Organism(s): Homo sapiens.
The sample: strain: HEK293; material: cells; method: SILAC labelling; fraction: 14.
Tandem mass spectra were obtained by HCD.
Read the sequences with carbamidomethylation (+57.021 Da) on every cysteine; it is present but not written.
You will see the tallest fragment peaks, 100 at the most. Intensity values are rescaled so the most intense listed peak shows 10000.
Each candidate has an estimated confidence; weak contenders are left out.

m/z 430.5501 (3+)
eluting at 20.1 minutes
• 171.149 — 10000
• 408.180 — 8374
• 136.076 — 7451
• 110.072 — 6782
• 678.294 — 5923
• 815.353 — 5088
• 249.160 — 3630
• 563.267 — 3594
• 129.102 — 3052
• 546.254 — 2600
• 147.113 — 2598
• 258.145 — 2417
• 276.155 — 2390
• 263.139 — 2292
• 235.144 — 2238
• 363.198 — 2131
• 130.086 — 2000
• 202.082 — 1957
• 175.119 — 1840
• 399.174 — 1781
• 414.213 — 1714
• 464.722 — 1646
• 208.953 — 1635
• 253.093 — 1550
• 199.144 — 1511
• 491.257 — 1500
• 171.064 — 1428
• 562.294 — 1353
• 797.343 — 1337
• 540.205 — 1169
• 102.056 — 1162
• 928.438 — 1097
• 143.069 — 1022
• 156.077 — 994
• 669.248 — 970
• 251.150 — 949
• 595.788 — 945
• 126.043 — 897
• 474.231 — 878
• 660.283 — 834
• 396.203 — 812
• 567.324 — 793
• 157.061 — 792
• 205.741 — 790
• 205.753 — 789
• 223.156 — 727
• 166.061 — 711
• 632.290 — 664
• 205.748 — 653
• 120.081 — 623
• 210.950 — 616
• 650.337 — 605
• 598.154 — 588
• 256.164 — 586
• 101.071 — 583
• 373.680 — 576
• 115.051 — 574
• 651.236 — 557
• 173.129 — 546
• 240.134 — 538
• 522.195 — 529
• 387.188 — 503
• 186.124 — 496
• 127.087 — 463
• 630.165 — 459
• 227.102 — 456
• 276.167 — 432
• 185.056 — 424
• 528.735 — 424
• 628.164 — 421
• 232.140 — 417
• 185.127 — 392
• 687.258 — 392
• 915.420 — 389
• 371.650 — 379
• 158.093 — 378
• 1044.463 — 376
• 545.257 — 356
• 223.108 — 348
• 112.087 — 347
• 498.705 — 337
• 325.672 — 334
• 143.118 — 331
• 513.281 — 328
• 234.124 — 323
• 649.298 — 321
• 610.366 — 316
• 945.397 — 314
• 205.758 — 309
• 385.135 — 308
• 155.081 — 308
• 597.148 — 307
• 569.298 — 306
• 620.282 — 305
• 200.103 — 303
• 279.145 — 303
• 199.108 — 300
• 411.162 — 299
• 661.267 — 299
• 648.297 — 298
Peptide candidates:
  VVYIHN[Deamidated]GTEEK (confidence 99%)
Modifications: deamidation on N6
Formula: C57H88N14O20
Theoretical neutral mass: 1288.6299 Da
Error: -1.1 ppm
Bond coverage: 8 of 10
Species: Homo sapiens
Neutral mass: 1288.628 Da
Peak labels: y1 = 147.113; y2 = 276.155; y5 = 563.267; y6 = 678.294; y7 = 815.353; y7++ = 408.180; y8 = 928.438; y8++ = 464.722; y9++ = 546.254; y10++ = 595.788; b2 = 199.144; y1-H2O = 129.102; y1-NH3 = 130.086; y2-H2O = 258.145; y3-H2O = 387.188; y5-H2O = 545.257; y6-H2O = 660.283; y6-NH3 = 661.267; y7-H2O = 797.343; y7-H2O++ = 399.174; a2 = 171.149; IH-CO internal = 223.156; VY-CO internal = 235.144; IH internal = 251.150; HN[Deamidated] internal = 253.093; VY internal = 263.139; HN[Deamidated]GT internal = 411.162; YIH internal = 414.213; VYIH internal = 513.281; E immonium = 102.056; H immonium = 110.072; Y immonium = 136.076